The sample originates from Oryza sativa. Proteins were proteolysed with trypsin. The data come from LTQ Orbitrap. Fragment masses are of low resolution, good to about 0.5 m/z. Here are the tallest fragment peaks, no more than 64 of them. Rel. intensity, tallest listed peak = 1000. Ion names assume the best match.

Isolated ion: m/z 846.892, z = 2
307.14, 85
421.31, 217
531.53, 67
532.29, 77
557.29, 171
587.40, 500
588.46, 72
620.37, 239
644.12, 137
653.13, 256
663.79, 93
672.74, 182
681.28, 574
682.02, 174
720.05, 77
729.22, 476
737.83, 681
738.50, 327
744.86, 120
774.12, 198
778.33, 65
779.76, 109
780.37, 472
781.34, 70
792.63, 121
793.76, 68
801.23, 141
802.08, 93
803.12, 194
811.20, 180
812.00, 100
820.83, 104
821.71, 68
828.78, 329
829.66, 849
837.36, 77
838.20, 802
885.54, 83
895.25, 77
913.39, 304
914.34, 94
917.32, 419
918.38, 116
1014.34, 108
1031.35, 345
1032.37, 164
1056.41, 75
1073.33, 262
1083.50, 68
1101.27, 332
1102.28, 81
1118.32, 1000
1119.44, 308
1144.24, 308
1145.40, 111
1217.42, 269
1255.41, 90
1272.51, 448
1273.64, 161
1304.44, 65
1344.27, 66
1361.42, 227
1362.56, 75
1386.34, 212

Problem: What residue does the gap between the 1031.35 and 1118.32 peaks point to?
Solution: A gap of 86.97 fits serine (S), residue mass 87.03.

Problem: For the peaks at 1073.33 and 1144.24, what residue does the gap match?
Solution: The match is alanine (A): gap 70.91, residue mass 71.04.

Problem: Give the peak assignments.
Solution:
mz,ion
307.14,y2 +C[Carbamidomethyl]K
421.31,y3 +N
620.37,y5 +AQ
780.37,y6 +C[Carbamidomethyl]
917.32,y7 +H
1031.35,y8 +N
1118.32,y9 +S
1217.42,y10 +V
1304.44,y11 +S
1361.42,y12 +G
681.28,y12²⁺
737.83,y13²⁺ +L
811.20,y14²⁺ +F
913.39,b9
1073.33,b10 +C[Carbamidomethyl]
1144.24,b11 +A
1272.51,b12 +Q
1386.34,b13 +N
532.29,y4-NH3
1014.34,y8-NH3
557.29,b6-H2O
895.25,b9-H2O
1056.41,b10-NH3
1255.41,b12-NH3
838.20,parent-H2O²⁺
781.34,y6 13C
914.34,b9 13C
918.38,y7 13C
1032.37,y8 13C
1119.44,y9 13C
1145.40,b11 13C
1273.64,b12 13C
1362.56,y12 13C

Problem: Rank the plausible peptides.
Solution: AFLGSVSNHC[Carbamidomethyl]AQNC[Carbamidomethyl]K (very strong, 99%)

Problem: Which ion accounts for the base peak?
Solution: The ion at m/z 1118.32 is y9, corresponding to the last 9 residues (SNHCAQNCK), charge 1+.

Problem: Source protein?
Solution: ER6 protein (Os01g0303800, A0A8J8XI30), residues 158 to 172.

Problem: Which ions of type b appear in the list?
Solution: b9, b10, b11, b12 and b13.